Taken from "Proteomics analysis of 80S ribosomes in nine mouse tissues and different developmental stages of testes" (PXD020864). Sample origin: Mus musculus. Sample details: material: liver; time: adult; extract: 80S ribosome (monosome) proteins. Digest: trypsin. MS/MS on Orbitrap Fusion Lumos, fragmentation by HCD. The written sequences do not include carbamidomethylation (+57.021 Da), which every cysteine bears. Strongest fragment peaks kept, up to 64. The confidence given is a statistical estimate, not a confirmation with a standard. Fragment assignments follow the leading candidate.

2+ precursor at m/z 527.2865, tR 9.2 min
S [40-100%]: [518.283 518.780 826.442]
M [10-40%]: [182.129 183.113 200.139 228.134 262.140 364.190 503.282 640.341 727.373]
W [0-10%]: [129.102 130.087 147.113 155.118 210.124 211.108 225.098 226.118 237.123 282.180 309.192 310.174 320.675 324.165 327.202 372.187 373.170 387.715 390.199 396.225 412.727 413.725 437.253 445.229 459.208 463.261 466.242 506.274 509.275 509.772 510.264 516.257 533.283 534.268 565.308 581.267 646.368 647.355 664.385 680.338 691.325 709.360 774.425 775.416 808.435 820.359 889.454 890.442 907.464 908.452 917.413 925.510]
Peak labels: 129.102 is y1-H2O, 130.087 is y1-NH3, 147.113 is y1, 200.139 is a2, 210.124 is b2-H2O, 211.108 is b2-NH3, 225.098 is int. SH, 228.134 is b2, 262.140 is y2, 309.192 is b3-H2O, 310.174 is b3-NH3, 320.675 is y5++, 324.165 is int. VSH, 327.202 is b3, 364.190 is y6++, 372.187 is y3-H2O, 373.170 is y3-NH3, 387.715 is b7-H2O++, 390.199 is y3, 396.225 is b4-H2O, 413.725 is y7++, 437.253 is int. VSHL, 445.229 is b8-H2O++, 463.261 is y8++, 466.242 is int. SHLQ, 503.282 is y4, 518.283 is precursor-H2O++, 518.780 is precursor-NH3++, 533.283 is b5-H2O, 534.268 is b5-NH3, 640.341 is y5, 646.368 is b6-H2O, 647.355 is b6-NH3, 709.360 is y6-H2O, 727.373 is y6, 774.425 is b7-H2O, 775.416 is b7-NH3, 808.435 is y7-H2O, 826.442 is y7, 889.454 is b8-H2O, 890.442 is b8-NH3, 907.464 is b8, 925.510 is y8
ID: QVVSHLQDK
Confidence: 0.99
Modified residues: none | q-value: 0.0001